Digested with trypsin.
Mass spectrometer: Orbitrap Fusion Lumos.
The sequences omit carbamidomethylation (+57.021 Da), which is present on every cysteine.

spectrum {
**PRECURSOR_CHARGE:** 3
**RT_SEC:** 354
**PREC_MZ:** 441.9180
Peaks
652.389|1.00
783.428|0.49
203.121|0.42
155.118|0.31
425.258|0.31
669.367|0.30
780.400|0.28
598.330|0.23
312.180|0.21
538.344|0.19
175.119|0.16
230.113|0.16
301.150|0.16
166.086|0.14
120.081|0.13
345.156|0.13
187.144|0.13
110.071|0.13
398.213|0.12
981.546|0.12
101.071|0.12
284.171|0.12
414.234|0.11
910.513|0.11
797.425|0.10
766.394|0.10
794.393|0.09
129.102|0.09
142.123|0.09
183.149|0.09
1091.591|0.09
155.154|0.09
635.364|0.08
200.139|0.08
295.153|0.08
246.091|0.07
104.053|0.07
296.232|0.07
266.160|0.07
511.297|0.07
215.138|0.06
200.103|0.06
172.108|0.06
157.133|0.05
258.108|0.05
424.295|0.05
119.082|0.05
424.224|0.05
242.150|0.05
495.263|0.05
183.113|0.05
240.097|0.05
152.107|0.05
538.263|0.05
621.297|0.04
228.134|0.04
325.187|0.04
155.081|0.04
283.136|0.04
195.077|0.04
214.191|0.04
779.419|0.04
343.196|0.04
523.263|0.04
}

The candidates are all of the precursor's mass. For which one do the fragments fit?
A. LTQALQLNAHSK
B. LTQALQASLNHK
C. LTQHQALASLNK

Selected: B, LTQALQASLNHK. The b and y ions that match come to 7 for A, 11 for B and 3 for C.

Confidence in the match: 99%
Interpreted peaks: 284.171 = y2 | 398.213 = y3 | 511.297 = y4 | 598.330 = y5 | 669.367 = y6 | 797.425 = y7 | 910.513 = y8 | 981.546 = y9 | 215.138 = b2 | 343.196 = b3 | 414.234 = b4 | 129.102 = y1-H2O | 266.160 = y2-H2O | 779.419 = y7-H2O | 780.400 = y7-NH3 | 1091.591 = y10-H2O | 325.187 = b3-H2O | 187.144 = a2 | 301.150 = internal-TQA | 101.071 = Imm-Q | 110.071 = Imm-H